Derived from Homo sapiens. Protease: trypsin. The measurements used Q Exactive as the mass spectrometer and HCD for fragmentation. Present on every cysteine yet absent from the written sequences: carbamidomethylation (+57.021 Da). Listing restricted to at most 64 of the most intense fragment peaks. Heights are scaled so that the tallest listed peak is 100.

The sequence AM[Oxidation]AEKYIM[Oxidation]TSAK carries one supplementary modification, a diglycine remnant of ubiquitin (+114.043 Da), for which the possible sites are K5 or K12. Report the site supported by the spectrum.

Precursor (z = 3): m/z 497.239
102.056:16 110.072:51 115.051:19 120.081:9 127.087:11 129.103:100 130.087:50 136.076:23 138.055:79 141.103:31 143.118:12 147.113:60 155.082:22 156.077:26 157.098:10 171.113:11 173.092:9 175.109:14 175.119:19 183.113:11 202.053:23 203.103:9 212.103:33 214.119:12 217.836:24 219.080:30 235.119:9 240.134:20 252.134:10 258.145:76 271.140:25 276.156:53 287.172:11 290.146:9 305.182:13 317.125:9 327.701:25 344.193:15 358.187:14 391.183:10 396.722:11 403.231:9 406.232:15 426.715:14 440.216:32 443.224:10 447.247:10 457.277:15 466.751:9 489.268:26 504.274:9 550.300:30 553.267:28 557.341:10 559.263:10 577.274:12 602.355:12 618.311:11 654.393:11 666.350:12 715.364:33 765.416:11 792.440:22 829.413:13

It sits on K5: AM[Oxidation]AEK[GG]YIM[Oxidation]TSAK. y1 at 147.113, y4 at 406.232 and y5 at 553.267: consistent with K5, not with K12.

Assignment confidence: almost certain
Ions assigned: 129.103 is y1-H2O, 147.113 is y1, 130.087 is y1-NH3, 219.080 is b2, 553.267 is y5, 489.268 is y5-CH4SO, 136.076 is immonium Y, 155.082 is b2-CH4SO, 102.056 is immonium E, 406.232 is y4, 305.182 is y3, 829.413 is y7, 602.355 is y6-CH4SO, 666.350 is y6, 287.172 is y3-H2O, 765.416 is y7-CH4SO